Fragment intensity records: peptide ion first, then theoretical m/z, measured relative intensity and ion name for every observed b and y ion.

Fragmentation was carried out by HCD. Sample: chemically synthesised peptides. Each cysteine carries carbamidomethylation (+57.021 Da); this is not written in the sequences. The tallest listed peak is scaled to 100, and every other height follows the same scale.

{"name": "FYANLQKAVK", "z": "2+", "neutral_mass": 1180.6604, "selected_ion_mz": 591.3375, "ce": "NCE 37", "m_z": [147.113, 246.181, 311.139, 317.218, 343.732, 382.176, 400.753, 436.272, 445.313, 496.219, 517.803, 573.372, 686.456, 737.362, 800.499, 871.536, 936.494, 1034.599], "h": [54, 24, 85, 33, 1, 13, 9, 17, 49, 7, 12, 29, 32, 1, 44, 100, 8, 17], "annotation": ["y1", "y2", "b2", "y3", "y6++", "b3", "y7++", "y8++", "y4", "b4", "y9++", "y5", "y6", "b6", "y7", "y8", "b8", "y9"]}

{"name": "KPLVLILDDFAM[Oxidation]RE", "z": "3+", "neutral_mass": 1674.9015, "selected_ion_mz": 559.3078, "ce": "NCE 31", "m_z": [148.060, 226.155, 261.621, 304.162, 332.741, 335.155, 339.239, 389.283, 392.668, 438.307, 446.797, 450.182, 451.197, 504.310, 506.724, 522.234, 551.392, 664.476, 669.302, 777.560, 784.329, 892.587, 899.356, 1007.614, 1012.440, 1154.682], "h": [1, 3, 5, 8, 2, 14, 6, 1, 2, 18, 2, 1, 29, 2, 3, 71, 63, 100, 28, 13, 26, 7, 40, 22, 9, 2], "annotation": ["y1", "b2", "y4++", "y2", "b6++", "y5++", "b3", "b7++", "y6++", "b4", "b8++", "y7++", "y3", "b9++", "y8++", "y4", "b5", "b6", "y5", "b7", "y6", "b8", "y7", "b9", "y8", "b10"]}

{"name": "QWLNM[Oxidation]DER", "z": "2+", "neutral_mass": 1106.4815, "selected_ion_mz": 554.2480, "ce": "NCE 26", "m_z": [175.119, 304.162, 315.145, 340.637, 397.179, 419.188, 428.229, 490.219, 566.224, 680.267, 793.351, 804.334, 979.430], "h": [11, 51, 14, 12, 28, 20, 6, 8, 30, 100, 68, 8, 6], "annotation": ["y1", "y2", "b2", "y5++", "y6++", "y3", "b3", "y7++", "y4", "y5", "y6", "b6", "y7"]}

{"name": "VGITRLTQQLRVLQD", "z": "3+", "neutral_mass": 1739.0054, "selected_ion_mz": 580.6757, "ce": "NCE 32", "m_z": [134.045, 157.097, 262.103, 270.181, 371.229, 435.264, 499.293, 527.330, 630.357, 633.886, 683.420, 685.399, 735.923, 739.962, 741.462, 743.441, 792.465, 803.991, 820.976, 869.520, 871.500, 997.579, 999.558], "h": [16, 9, 6, 2, 2, 1, 2, 3, 7, 18, 15, 4, 31, 48, 5, 10, 32, 34, 100, 5, 8, 3, 3], "annotation": ["y1", "b2", "y2", "b3", "b4", "b8++", "b9++", "b5", "y5", "b11++", "b12++", "y11++", "y12++", "b13++", "b7", "y6", "y13++", "b14++", "y14++", "b8", "y7", "b9", "y8"]}